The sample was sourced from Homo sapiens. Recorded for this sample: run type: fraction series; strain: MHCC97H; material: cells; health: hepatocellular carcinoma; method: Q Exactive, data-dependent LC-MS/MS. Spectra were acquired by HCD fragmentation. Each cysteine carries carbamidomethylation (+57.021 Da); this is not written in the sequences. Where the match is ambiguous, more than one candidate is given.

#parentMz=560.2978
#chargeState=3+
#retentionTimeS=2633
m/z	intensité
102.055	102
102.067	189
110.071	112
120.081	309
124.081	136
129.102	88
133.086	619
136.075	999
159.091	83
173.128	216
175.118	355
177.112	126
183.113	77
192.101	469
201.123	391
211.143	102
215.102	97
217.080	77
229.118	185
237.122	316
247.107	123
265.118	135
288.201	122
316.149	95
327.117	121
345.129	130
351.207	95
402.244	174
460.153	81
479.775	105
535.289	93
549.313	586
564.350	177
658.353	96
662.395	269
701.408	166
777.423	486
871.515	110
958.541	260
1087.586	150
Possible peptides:
- YTVDLESGLHYLLR, 0.99
Modifications: none
Chemical formula: C77H119N19O23
Calculated monoisotopic mass: 1677.8726 Da
Error: -0.6 ppm
Share of listed intensity explained: 42%
Backbone bonds with an ion: 9 of 13
Source protein: Sulfhydryl oxidase 2 (QSOX2, Q6ZRP7)
Position in protein: 323-336
Organism: Homo sapiens
Neutral mass: 1677.872 Da
Residues the ladder does not order: Y1-T2, D4-L5, G8-L9, Y11-L12
Explained peaks:
m/z 102.055: immonium E
m/z 110.071: immonium H
m/z 136.075: immonium Y
m/z 175.118: y1
m/z 237.122: a2
m/z 247.107: b2-H2O
m/z 265.118: b2
m/z 288.201: y2
m/z 316.149: int TVD
m/z 351.207: y5++
m/z 479.775: y8++
m/z 535.289: y9-H2O++
m/z 564.350: y4
m/z 658.353: y11++
m/z 701.408: y5
m/z 871.515: y7
m/z 958.541: y8
m/z 1087.586: y9